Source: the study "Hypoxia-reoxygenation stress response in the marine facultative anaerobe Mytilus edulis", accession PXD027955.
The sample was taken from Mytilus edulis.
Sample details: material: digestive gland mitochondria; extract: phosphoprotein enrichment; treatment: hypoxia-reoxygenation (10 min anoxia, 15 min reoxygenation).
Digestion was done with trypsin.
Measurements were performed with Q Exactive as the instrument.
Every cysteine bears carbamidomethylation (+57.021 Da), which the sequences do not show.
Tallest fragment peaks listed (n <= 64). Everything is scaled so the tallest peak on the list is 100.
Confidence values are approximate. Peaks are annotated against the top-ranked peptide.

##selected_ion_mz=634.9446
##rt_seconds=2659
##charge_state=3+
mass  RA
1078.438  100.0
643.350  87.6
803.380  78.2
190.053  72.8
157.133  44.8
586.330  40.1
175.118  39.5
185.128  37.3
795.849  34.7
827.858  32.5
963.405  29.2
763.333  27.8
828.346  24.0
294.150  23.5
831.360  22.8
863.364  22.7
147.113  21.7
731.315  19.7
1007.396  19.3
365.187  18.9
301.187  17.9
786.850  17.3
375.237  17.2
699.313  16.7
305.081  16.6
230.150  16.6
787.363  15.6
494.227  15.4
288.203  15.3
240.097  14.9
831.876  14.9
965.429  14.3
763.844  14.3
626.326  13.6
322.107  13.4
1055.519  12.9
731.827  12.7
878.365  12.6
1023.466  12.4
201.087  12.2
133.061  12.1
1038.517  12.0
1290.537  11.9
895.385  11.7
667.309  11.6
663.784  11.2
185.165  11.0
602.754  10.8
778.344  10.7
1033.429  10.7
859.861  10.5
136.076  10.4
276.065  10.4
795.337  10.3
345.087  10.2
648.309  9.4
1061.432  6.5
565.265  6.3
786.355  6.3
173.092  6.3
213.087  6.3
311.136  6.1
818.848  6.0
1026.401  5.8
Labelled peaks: y1 147.113, y2 294.150, y3 365.187, y4 494.227, y5 565.265, y12^2+ 731.315, y13^2+ 795.337, y14^2+ 859.861, y15^2+ 895.385, b2 185.128, y2-CH4SO 230.150, y3-CH4SO 301.187, y6-CH4SO 648.309, y7-CH4SO 763.333, y8-CH4SO 878.365, y14-CH4SO^2+ 827.858, a2 157.133, Imm-Y 136.076
Peptide matches:
#1 LAEQAERYDDM[+15.9949]AEAM[+15.9949]K (99%)
Modifications: oxidation on M11 and oxidation on M15
Formula: C77H123N21O31S2
Precursor error: -0.8 ppm
Explained intensity: 26%
Bonds covered: 9 of 15
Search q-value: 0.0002
From protein: YWHAB_Q_Z (MEDL_691, A0A8S3PR18)
Location: 19-34
Taxon: Mytilus edulis
Order not fixed by the main ion series: A5-M11